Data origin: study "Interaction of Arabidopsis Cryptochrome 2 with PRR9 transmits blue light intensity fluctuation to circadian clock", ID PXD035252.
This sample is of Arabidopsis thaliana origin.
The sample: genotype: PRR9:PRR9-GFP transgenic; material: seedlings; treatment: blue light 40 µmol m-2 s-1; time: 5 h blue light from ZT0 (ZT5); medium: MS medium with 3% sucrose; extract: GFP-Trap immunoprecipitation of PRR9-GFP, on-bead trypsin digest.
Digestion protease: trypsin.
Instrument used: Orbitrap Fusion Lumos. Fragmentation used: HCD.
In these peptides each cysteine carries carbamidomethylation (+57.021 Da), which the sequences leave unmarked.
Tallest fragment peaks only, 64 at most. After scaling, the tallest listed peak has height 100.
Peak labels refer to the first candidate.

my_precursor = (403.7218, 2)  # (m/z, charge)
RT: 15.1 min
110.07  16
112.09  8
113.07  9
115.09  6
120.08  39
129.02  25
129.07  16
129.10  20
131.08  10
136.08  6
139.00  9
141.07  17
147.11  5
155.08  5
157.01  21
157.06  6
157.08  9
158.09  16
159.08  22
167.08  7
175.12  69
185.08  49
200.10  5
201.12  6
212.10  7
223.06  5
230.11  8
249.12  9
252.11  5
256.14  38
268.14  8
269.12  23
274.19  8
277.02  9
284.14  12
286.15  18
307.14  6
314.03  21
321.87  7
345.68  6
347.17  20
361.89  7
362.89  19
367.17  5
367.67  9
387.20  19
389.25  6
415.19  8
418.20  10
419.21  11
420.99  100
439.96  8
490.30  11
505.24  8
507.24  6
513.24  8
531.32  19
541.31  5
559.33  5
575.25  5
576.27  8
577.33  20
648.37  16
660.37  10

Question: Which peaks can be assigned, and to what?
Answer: 175.12: y1, 159.08: b2, 577.33: y5, 141.07: b2-H2O, 648.37: y6, 158.09: y1-NH3, 490.30: y4, 131.08: a2, 112.09: immonium R-NH3, 230.11: b3, 212.10: b3-H2O, 389.25: y3, 559.33: y5-H2O

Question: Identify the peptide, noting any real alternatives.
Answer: GTASTLTR
How sure: 98%
Other candidates: none found

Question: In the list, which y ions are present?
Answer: y1, y3, y4, y5 and y6.